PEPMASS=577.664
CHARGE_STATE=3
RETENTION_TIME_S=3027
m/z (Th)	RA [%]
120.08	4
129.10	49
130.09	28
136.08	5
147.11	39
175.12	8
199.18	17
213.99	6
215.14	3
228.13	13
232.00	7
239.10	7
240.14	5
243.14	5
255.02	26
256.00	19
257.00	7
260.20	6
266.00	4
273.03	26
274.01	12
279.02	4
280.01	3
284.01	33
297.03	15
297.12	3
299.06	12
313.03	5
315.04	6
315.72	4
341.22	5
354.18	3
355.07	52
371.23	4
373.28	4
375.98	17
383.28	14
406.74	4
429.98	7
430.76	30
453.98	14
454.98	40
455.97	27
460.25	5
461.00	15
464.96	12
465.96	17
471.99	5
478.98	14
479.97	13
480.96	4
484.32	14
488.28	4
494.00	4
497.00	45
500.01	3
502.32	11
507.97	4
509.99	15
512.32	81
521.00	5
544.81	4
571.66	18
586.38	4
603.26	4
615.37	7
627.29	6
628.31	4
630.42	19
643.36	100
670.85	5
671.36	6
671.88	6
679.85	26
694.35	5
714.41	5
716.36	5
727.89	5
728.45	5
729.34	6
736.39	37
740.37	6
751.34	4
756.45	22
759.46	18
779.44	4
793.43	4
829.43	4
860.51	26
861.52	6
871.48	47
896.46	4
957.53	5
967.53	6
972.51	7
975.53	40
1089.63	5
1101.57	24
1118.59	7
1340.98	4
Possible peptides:
1. RLLEMLDTEKELLK - 0.99
Calculated mass: 1729.9648 Da
Bonds covered: 11 of 13
From protein: Coiled-coil domain-containing protein 91 (CCDC91, Q7Z6B0)
Residues whose order the peaks leave open: R1-L3
Peaks accounted for:
* 129.10 = y1-H2O
* 130.09 = y1-NH3
* 147.11 = y1
* 215.14 = internal-LE-CO
* 243.14 = internal-LE
* 260.20 = y2
* 315.72 = y5++
* 371.23 = y6-H2O++
* 373.28 = y3
* 383.28 = b3
* 430.76 = y7++
* 484.32 = y4-H2O
* 488.28 = y8++
* 502.32 = y4
* 512.32 = b4
* 544.81 = y9++
* 571.66 = prec-H2O+++
* 615.37 = a5
* 630.42 = y5
* 643.36 = b5
* 670.85 = b11-H2O++
* 671.36 = b11-H2O++ M+1
* 679.85 = b11++
* 727.89 = b12-NH3++
* 728.45 = a6
* 736.39 = b12++
* 756.45 = b6
* 759.46 = y6
* 779.44 = y13-NH3++
* 860.51 = y7
* 871.48 = b7
* 957.53 = y8-H2O
* 972.51 = b8
* 975.53 = y8
* 1101.57 = b9

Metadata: Taxonomy: Homo sapiens. The technique used to fragment the peptides was HCD.